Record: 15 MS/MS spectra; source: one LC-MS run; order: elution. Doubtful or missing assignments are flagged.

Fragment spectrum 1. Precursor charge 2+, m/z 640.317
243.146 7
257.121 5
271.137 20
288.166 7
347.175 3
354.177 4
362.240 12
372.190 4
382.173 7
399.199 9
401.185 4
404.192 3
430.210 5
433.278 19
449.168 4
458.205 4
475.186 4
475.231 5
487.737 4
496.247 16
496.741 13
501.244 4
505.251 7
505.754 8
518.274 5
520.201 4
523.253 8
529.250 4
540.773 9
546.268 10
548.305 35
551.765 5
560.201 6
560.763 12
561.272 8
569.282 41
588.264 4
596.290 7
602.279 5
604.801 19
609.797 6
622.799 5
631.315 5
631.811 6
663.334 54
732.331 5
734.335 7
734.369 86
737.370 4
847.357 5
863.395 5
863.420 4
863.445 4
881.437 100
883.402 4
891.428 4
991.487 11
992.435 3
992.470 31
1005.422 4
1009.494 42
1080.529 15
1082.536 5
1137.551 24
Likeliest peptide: AAGAQFADDASKK
Match probability: 75%
Not ruled out: n/a
Annotated peaks: 881.437 -> y8; 734.369 -> y7; 663.334 -> y6; 1009.494 -> y9; 569.282 -> y11++; 548.305 -> y5; 992.470 -> y9-NH3; 1137.551 -> y11; 271.137 -> b4; 433.278 -> y4; 604.801 -> y12++; 496.247 -> y9-H2O++; 1080.529 -> y10; 496.741 -> y9-NH3++; 560.763 -> y11-NH3++; 362.240 -> y3; 991.487 -> y9-H2O; 546.268 -> b6; 540.773 -> y10++; 399.199 -> b5; 505.754 -> y9++ isotope; 243.146 -> a4; 382.173 -> b5-NH3; 505.251 -> y9++; 596.290 -> y12-NH3++; 631.811 -> precursor-NH3++; 518.274 -> a6; 847.357 -> b9; 631.315 -> precursor-H2O++; 732.331 -> b8; 863.420 -> y8-H2O; 1005.422 -> b11; 449.168 -> int. FADD; 404.192 -> int. GAQF; 347.175 -> int. AQF

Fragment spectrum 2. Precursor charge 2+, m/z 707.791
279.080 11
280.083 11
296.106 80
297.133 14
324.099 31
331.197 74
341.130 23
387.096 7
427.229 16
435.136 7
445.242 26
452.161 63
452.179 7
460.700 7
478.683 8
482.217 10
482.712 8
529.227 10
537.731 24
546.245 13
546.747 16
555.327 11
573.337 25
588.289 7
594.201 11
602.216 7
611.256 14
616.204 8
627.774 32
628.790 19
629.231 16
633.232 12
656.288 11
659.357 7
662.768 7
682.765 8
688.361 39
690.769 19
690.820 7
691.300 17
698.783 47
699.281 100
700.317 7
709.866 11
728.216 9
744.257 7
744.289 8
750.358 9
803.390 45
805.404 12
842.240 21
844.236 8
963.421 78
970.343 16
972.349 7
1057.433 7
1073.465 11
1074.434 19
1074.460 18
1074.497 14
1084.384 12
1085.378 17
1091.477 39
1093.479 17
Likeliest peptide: C(cam)YQC(cam)DDKNPSK
Match probability: 99%
Not ruled out: n/a
Mods: carbamidomethylation on C1 and carbamidomethylation on C4; Monoisotopic mass: 1413.5653 Da; Bonds covered: 8 of 10; Termini: one end was not made by the enzyme
Annotated peaks: 699.281 -> precursor-NH3++; 296.106 -> a2; 963.421 -> y8; 331.197 -> y3; 452.161 -> b3; 698.783 -> precursor-H2O++; 803.390 -> y7; 688.361 -> y6; 1091.477 -> y9; 627.774 -> y10++; 324.099 -> b2; 445.242 -> y4; 573.337 -> y5; 537.731 -> y9-NH3++; 842.240 -> b6; 1074.460 -> y9-NH3; 427.229 -> y4-H2O; 546.747 -> y9++ isotope; 970.343 -> b7; 546.245 -> y9++; 1084.384 -> b8; 555.327 -> y5-H2O; 1073.465 -> y9-H2O; 482.217 -> y8++; 435.136 -> b3-NH3

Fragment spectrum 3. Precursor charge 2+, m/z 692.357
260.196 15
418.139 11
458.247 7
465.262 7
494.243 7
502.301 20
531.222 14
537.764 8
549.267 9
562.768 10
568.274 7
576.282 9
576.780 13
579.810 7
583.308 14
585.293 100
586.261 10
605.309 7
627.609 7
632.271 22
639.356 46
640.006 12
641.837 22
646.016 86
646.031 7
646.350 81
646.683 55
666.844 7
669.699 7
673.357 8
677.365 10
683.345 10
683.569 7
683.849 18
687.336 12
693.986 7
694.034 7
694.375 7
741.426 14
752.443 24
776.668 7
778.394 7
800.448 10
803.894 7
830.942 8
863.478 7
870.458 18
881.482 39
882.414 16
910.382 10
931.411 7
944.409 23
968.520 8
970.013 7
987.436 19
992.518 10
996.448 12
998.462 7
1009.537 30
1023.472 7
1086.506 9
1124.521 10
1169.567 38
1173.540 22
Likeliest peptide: SLC(pam)QELHNQLK
Match probability: 70%
Not ruled out: n/a
Annotated peaks: 639.356 -> y5; 881.482 -> y7; 1009.537 -> y8; 752.443 -> y6; 632.271 -> b5; 502.301 -> y4; 683.849 -> precursor-NH3++; 882.414 -> b7; 260.196 -> y2; 996.448 -> b8; 992.518 -> y8-NH3; 683.345 -> precursor-H2O++; 562.768 -> b9++; 1124.521 -> b9; 863.478 -> y7-H2O

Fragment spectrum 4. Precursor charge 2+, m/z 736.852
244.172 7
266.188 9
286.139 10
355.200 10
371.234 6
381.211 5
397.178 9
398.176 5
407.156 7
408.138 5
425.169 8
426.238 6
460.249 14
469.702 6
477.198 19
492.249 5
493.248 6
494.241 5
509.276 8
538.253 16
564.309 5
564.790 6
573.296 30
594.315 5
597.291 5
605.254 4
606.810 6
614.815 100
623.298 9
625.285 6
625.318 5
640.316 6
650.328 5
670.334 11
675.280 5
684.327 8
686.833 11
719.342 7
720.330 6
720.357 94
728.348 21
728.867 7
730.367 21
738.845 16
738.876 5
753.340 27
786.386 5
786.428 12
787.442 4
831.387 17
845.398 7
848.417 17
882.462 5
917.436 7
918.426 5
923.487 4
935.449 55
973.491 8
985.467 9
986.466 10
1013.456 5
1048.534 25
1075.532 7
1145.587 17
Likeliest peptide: DET(-h2o)PISQPYSEPK
Match probability: 80%
Not ruled out: D(-h2o)ETPISQPYSEPK (confidence 5%)
These differ only in where the modification sits.
Annotated peaks for the first candidate: 614.815 -> y11++; 720.357 -> y6; 935.449 -> y8; 573.296 -> y10++; 753.340 -> b7; 1048.534 -> y9; 477.198 -> int. PYSE; 831.387 -> y7-NH3; 1145.587 -> y10; 848.417 -> y7; 538.253 -> b5; 670.334 -> y12-H2O++; 355.200 -> y3-H2O; 986.466 -> a9 isotope; 985.467 -> a9; 425.169 -> b4; 407.156 -> b4-H2O; 917.436 -> y8-H2O; 426.238 -> int. PISQ; 625.285 -> b6; 918.426 -> y8-NH3; 1013.456 -> b9; 381.211 -> int. T(-h2o)PIS; 597.291 -> a6

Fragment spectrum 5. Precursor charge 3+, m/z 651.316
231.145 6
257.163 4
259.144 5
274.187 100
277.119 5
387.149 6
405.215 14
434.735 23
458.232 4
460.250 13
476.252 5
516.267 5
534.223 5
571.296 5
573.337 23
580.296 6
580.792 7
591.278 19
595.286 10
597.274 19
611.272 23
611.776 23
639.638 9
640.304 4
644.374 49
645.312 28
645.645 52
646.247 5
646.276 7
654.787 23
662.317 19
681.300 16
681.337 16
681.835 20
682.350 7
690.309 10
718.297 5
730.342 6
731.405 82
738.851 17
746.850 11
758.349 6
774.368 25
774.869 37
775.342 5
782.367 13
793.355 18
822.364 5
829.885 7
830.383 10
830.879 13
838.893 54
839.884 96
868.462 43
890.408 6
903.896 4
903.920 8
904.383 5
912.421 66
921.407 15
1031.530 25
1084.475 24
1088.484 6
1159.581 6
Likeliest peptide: KFEADAMQYHGE(me)ISGVR
Match probability: 80%
Not ruled out: n/a
Annotated peaks: 274.187 -> y2; 839.884 -> b15++; 731.405 -> y7; 912.421 -> y16++; 838.893 -> y15++; 645.645 -> precursor-NH3+++; 868.462 -> y8; 774.869 -> y14++ isotope; 645.312 -> precursor-H2O+++; 774.368 -> y14++; 1031.530 -> y9; 1084.475 -> b9; 434.735 -> y8++; 611.776 -> b10++ isotope; 611.272 -> b10++; 681.835 -> y12++ isotope; 591.278 -> b5; 662.317 -> b6; 793.355 -> b7; 738.851 -> y13++; 681.337 -> y12++; 921.407 -> b8; 405.215 -> b3; 830.879 -> b15-H2O++; 830.383 -> y15-NH3++; 903.920 -> y16-NH3++; 829.885 -> y15-H2O++; 1159.581 -> y10; 387.149 -> int. EADA; 580.296 -> y10++; 730.342 -> y13-NH3++; 534.223 -> b9-NH3++; 277.119 -> int. FE; 516.267 -> y9++; 476.252 -> b4; 904.383 -> b8-NH3; 571.296 -> y10-H2O++; 775.342 -> b7-H2O; 259.144 -> b2-NH3; 257.163 -> y2-NH3

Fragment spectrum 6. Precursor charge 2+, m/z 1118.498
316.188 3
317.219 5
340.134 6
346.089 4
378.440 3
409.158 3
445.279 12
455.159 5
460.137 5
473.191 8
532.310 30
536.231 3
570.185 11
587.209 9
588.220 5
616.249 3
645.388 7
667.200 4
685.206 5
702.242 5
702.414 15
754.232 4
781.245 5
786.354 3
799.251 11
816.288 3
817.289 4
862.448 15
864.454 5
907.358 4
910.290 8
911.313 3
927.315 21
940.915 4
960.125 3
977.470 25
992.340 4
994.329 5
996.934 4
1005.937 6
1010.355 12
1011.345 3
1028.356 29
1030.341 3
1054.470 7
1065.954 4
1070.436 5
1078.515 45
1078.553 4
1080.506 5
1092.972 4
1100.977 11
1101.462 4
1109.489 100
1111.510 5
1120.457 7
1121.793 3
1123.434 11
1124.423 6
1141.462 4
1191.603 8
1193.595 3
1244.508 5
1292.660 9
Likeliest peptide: unidentified

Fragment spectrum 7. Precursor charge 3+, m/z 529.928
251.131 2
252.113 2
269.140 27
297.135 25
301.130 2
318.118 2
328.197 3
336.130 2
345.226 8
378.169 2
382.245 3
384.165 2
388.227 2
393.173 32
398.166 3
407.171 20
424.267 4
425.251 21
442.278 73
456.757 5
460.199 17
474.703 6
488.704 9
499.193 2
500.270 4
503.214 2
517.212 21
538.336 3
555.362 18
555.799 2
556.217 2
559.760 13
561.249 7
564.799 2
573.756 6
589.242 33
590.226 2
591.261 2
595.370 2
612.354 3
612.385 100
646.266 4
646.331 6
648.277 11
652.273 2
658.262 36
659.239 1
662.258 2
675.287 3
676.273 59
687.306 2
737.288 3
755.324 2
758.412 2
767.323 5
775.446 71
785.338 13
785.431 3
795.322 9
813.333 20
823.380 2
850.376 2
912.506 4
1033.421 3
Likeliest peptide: unidentified

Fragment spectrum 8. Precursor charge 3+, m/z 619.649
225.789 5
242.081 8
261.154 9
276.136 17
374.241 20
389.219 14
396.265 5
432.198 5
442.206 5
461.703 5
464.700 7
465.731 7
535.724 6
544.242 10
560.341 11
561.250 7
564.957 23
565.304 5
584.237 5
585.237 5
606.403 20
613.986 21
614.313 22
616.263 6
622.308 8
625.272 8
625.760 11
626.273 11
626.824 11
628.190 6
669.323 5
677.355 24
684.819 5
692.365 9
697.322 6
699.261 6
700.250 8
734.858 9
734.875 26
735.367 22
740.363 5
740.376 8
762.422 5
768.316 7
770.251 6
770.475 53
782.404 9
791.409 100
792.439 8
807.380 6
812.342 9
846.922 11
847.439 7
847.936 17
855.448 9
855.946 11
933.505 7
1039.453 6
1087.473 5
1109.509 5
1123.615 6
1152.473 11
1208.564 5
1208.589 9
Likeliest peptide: KGPIPLPDDDDSFDPVK via the M+2 peak
Match probability: 75%
Not ruled out: n/a
Annotated peaks: 606.403 -> b6; 1152.473 -> y10; 692.365 -> y6; 625.272 -> y11++; 933.505 -> b9; 807.380 -> y7; 616.263 -> y11-H2O++; 396.265 -> b4; 461.703 -> y8++

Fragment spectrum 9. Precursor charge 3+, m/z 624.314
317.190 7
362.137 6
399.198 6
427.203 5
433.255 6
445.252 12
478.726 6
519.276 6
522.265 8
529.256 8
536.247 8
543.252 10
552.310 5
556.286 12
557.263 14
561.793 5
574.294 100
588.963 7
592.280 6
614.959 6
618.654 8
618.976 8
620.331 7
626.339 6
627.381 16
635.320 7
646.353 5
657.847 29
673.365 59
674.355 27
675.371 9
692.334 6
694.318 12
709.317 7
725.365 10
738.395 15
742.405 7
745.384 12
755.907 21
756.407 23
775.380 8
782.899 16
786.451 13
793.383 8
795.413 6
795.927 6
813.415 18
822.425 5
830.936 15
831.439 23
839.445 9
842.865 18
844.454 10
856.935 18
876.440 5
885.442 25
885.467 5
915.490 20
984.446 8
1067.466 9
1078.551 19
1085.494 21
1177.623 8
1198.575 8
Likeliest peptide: AGN(deam)DPVHVYELVEQAAR via the M+2 peak
Match probability: 55%
Not ruled out: AGNDPVHVYELVEQAAR via the M+3 peak (confidence 35%)
Deamidation and a 13C precursor both add about 1 Da.
Annotated peaks for the first candidate: 574.294 -> y5; 673.365 -> y6; 657.847 -> y11++; 756.407 -> y13++ isotope; 755.907 -> y13++; 915.490 -> y8; 1078.551 -> y9; 813.415 -> y14++; 557.263 -> y5-NH3; 786.451 -> y7; 556.286 -> y5-H2O; 445.252 -> y4; 725.365 -> int. PVHVYE; 1177.623 -> y10; 317.190 -> y3; 433.255 -> int. PVHV

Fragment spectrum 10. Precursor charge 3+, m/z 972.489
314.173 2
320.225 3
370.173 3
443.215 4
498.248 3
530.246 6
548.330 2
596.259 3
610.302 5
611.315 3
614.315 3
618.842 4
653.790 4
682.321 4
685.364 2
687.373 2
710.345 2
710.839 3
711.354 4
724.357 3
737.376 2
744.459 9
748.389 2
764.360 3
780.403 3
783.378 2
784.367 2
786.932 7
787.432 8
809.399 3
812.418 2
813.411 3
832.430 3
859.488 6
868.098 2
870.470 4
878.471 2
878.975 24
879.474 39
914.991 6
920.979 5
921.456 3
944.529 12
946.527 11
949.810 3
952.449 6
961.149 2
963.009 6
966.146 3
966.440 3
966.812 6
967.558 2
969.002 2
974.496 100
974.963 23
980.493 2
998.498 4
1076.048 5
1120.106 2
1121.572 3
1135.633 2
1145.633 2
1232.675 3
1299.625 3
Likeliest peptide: TELEGFSMKADPIMQTYIDKGELAVK via the M+1 peak
Match probability: 75%
Not ruled out: n/a
Annotated peaks: 744.459 -> y7; 530.246 -> b5; 859.488 -> y8; 1076.048 -> y19++; 618.842 -> y11++; 653.790 -> b12++; 1299.625 -> b23++; 764.360 -> b7; 596.259 -> b11-H2O++; 966.146 -> precursor-H2O+++; 1135.633 -> y10; 710.345 -> b13++; 748.389 -> y13++

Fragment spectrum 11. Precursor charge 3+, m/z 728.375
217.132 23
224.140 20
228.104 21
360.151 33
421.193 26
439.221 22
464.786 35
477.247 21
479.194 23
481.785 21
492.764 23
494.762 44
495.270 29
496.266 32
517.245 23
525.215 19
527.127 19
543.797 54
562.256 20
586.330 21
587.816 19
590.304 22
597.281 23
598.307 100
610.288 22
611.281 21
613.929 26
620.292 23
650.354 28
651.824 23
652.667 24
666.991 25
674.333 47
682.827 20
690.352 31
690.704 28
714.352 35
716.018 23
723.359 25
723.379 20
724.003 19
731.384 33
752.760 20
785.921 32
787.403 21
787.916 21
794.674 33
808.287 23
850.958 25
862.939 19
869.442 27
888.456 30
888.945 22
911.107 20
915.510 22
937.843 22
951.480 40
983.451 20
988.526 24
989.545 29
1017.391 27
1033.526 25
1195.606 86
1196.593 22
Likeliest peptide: FREEQK(cam)LPFDLLSDFNK
Match probability: 35%
Not ruled out: n/a
Annotated peaks: 598.307 -> y10++; 1195.606 -> y10; 674.333 -> b10++; 494.762 -> b7++; 951.480 -> y8; 888.456 -> b14++; 723.359 -> y6; 988.526 -> b7; 610.288 -> y5; 562.256 -> b4

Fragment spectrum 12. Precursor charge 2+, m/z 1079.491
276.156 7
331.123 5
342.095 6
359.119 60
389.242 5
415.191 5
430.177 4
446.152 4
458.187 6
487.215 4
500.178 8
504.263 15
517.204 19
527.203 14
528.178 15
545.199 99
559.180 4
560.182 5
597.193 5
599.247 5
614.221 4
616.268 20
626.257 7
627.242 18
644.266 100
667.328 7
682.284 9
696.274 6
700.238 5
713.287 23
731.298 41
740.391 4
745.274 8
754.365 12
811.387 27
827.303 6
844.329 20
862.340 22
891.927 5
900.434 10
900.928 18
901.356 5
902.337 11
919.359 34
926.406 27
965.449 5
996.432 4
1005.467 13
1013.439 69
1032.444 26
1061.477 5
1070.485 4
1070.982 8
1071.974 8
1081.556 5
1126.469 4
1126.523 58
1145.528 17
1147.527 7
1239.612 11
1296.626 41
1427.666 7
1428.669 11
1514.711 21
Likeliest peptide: no peptide assigned

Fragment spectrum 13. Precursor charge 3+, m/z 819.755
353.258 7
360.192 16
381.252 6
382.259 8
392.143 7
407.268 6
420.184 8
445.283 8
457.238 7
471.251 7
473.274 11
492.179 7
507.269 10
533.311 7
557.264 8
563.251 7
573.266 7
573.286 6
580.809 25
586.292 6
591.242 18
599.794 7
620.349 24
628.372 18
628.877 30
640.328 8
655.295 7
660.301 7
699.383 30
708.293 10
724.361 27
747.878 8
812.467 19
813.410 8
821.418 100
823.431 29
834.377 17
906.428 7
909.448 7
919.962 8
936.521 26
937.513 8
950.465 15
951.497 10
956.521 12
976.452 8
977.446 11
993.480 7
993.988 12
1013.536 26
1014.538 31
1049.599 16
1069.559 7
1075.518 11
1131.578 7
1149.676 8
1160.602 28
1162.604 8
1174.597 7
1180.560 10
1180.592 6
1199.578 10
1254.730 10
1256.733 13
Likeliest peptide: PVYIFSQDFTVFGGSLSSVHAAK
Match probability: 90%
Not ruled out: n/a
Mods: none; Monoisotopic mass: 2456.2376 Da; Bonds covered: 10 of 22
Annotated peaks: 1014.538 -> y11 isotope; 699.383 -> y7; 1160.602 -> y12; 1013.536 -> y11; 580.809 -> y12++; 620.349 -> b5; 812.467 -> y8; 360.192 -> b3; 950.465 -> b8; 956.521 -> y10; 473.274 -> b4; 1180.560 -> b10-H2O; 507.269 -> y11++; 445.283 -> a4; 1180.592 -> y22++

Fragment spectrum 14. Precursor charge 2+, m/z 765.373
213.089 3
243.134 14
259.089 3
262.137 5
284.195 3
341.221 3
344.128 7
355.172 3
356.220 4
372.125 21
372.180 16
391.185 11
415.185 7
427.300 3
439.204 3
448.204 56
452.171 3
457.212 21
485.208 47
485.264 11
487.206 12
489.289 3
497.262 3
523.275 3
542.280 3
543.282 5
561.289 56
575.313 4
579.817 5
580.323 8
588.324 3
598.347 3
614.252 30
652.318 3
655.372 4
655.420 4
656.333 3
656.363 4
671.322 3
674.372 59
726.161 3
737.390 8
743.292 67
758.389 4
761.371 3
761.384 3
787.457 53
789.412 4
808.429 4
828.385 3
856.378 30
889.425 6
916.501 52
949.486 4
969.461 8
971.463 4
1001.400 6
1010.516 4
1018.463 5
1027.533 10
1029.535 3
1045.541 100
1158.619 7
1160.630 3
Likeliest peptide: C(pyrocam)DLIEEIIIGEDK
Match probability: 70%
Not ruled out: n/a
Annotated peaks: 1045.541 -> y9; 743.292 -> b6; 674.372 -> y6; 561.289 -> y5; 448.204 -> y4; 787.457 -> y7; 916.501 -> y8; 485.208 -> b4; 856.378 -> b7; 614.252 -> b5; 457.212 -> a4; 372.125 -> b3; 372.180 -> int. IEE; 243.134 -> int. IE; 391.185 -> y3; 485.264 -> int. LIEE; 1027.533 -> y9-H2O; 969.461 -> b8; 415.185 -> int. IGED; 1158.619 -> y10; 344.128 -> a3; 262.137 -> y2; 579.817 -> y10++; 543.282 -> y5-H2O; 356.220 -> int. LIE; 656.363 -> y6-H2O; 284.195 -> int. IIG; 523.275 -> y9++; 828.385 -> a7

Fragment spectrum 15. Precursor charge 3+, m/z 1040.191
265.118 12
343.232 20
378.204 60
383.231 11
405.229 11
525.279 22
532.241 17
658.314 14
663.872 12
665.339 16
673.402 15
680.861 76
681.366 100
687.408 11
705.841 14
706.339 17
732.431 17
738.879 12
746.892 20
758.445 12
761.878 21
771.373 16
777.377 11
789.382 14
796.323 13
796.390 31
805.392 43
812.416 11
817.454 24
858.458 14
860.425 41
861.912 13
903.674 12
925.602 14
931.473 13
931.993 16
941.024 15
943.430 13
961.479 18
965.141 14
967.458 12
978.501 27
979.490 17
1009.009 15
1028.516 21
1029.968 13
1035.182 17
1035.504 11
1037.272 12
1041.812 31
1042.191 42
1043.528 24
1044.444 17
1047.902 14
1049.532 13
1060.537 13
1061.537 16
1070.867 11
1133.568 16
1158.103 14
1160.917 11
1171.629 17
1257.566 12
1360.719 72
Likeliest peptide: TYLFTYATVYDAISM(ox)PTLADMFELPVK via the M+2 peak
Match probability: 90%
Not ruled out: n/a
Mods: oxidation on M15; Monoisotopic mass: 3115.5174 Da; Bonds covered: 12 of 26
Annotated peaks: 681.366 -> y12++ isotope; 680.861 -> y12++; 1360.719 -> y12; 378.204 -> b3; 860.425 -> b7; 978.501 -> y8; 525.279 -> b4; 343.232 -> y3; 961.479 -> b8; 732.431 -> y6; 771.373 -> b6-H2O; 1061.537 -> b9 isotope; 789.382 -> b6; 1049.532 -> y9; 1060.537 -> b9; 265.118 -> b2; 383.231 -> int. PTLA

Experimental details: The sample was obtained from Adineta vaga. The sample: material: whole animal soluble protein extract. For digestion, trypsin was used. For these measurements the instrument was timsTOF Pro.